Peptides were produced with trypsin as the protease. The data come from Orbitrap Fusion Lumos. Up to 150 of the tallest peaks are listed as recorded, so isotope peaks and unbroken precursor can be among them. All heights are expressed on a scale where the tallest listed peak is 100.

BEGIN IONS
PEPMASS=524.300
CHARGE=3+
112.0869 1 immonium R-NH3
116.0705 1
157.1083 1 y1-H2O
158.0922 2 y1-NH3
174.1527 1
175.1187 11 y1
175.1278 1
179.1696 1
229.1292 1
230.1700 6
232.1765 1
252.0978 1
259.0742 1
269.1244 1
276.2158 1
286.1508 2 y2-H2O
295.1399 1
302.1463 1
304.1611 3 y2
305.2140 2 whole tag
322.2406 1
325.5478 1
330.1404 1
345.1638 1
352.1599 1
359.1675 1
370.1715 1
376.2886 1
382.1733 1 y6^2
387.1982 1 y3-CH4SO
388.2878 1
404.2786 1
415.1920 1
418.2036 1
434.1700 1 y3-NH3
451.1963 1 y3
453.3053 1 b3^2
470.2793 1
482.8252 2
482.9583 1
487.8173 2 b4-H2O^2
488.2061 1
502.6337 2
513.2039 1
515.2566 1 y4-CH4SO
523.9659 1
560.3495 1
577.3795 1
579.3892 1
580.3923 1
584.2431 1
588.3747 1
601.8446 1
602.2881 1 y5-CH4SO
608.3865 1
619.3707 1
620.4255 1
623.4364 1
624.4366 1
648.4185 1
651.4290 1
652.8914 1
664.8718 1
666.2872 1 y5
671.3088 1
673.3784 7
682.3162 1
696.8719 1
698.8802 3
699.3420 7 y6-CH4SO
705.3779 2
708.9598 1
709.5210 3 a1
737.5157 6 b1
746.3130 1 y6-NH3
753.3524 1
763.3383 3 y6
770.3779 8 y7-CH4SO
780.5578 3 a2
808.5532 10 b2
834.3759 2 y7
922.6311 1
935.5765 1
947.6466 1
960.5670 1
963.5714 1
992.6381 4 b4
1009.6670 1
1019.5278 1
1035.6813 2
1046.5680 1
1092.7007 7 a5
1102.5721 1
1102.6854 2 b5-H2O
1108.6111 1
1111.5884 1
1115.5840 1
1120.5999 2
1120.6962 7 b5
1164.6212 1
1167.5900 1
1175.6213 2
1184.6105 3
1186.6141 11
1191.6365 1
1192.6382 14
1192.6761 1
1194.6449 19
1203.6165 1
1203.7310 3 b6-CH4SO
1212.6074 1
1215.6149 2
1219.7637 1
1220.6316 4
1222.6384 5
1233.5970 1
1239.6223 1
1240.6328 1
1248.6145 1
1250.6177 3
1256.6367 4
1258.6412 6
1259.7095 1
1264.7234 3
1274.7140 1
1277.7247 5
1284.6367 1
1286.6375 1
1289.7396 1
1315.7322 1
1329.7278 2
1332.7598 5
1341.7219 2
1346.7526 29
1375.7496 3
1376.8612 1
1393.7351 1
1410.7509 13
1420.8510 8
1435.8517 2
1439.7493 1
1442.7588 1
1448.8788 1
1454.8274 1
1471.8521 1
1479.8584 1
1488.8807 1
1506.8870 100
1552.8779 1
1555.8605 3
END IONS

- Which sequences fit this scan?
  [+304.2071]-K[+304.2071]APSQM[+15.9949]ER
Assignment confidence: 99%

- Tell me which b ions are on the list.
  b1, b2, b3, b4 and b5.